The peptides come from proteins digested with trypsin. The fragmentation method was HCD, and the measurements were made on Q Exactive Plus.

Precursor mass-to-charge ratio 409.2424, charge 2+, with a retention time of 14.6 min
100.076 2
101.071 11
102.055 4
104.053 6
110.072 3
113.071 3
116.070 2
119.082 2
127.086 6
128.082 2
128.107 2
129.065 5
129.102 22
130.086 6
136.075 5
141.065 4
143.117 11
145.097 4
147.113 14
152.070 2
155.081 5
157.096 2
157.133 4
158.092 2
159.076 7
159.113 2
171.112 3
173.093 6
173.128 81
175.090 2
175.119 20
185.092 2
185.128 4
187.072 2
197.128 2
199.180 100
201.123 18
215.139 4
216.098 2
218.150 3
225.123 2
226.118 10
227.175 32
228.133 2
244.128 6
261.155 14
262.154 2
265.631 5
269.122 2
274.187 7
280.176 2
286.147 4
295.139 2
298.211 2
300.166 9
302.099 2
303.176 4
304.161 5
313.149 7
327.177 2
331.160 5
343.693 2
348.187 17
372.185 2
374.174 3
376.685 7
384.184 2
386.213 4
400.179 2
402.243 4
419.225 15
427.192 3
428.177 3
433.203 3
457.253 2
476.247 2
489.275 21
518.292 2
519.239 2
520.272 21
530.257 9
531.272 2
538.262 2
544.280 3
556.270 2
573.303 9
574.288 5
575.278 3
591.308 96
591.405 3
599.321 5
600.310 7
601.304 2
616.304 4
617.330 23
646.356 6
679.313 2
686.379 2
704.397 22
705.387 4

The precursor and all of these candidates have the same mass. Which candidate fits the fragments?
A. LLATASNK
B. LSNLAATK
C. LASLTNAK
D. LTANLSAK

(A)
Count the b and y ions that match: 9 for A, 3 for B, 4 for C and 4 for D.

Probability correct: 0.99
Peaks accounted for: 199.180 is a2; 591.308 is y6; 227.175 is b2; 129.102 is y1-H2O; 704.397 is y7; 520.272 is y5; 348.187 is y3; 419.225 is y4; 261.155 is y2; 147.113 is y1; 573.303 is y6-H2O; 159.076 is int(AS); 130.086 is y1-NH3; 173.093 is int(AT); 244.128 is y2-NH3; 574.288 is y6-NH3; 331.160 is y3-NH3; 155.081 is int(AT-H2O); 185.128 is int(LA); 157.133 is int(LA-CO); 141.065 is int(AS-H2O); 145.097 is int(AT-CO); 298.211 is b3; 343.693 is y7-H2O^2; 686.379 is y7-H2O